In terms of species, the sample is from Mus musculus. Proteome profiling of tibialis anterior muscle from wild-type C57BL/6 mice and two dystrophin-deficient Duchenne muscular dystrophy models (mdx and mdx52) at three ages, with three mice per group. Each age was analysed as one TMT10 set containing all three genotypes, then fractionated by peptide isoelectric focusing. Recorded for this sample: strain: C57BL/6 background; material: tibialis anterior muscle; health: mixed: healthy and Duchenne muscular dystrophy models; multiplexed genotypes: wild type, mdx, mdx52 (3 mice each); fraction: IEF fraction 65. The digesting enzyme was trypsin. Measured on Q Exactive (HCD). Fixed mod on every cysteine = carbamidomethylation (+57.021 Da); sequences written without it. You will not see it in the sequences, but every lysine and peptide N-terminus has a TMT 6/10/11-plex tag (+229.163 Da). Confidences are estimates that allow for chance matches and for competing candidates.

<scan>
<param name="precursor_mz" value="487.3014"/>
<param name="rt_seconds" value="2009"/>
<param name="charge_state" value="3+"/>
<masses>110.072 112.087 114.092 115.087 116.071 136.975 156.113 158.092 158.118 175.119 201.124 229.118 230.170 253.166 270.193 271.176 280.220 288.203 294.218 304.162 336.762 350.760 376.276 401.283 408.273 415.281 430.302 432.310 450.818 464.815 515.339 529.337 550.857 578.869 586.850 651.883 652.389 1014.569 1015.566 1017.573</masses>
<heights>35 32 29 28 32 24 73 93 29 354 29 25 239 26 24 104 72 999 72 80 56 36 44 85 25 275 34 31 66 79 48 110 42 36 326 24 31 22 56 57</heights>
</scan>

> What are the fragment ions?
175.119: y1 +R
288.203: y2 +L
294.218: b1++ +K
350.760: b2++ +I
415.281: b3++ +E
464.815: b4++ +V
529.337: b5++ +E
586.850: b6++ +D
158.092: y1-NH3
270.193: y2-H2O
271.176: y2-NH3
201.124: int(EV-CO)
229.118: int(EV)
112.087: imm. R-NH3
230.170: tag ion

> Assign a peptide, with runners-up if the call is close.
1. KIEVEDLR	firm, 99%

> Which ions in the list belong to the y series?
y1 and y2.

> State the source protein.
Protein phosphatase 1J (Ppm1j, Q149T7), residues 354 to 361.

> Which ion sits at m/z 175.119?
m/z 175.119 is identified as y1, representing the last residue (R), charge 1+.

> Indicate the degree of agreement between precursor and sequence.
The mass error is +0.8 ppm, as the calculated m/z is 487.3010.